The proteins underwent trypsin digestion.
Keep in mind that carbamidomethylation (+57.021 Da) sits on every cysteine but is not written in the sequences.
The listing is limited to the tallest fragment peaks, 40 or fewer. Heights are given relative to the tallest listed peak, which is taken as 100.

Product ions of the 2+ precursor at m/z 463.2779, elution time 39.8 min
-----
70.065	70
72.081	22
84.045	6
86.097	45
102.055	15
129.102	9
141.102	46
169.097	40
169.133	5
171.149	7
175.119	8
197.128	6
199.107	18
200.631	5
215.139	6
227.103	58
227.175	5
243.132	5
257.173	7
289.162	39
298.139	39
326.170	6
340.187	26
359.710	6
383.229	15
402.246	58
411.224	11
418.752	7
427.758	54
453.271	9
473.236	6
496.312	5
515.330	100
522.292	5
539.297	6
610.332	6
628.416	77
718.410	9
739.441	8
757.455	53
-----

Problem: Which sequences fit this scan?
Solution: {"APEILLGGR": "99%"}

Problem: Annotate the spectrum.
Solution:
imm(P)	70.065
imm(E-H2O)	84.045
imm(L/I)	86.097
imm(E)	102.055
a2	141.102
b2	169.097
y1	175.119
int(PE-CO)	199.107
int(EI-CO)	215.139
int(PE)	227.103
int(IL)	227.175
int(EI)	243.132
y3	289.162
b3	298.139
int(PEI)	340.187
a4	383.229
y4	402.246
b4	411.224
y8-H2O++	418.752
y8++	427.758
int(PEIL)	453.271
y5	515.330
y6	628.416
y7-H2O	739.441
y7	757.455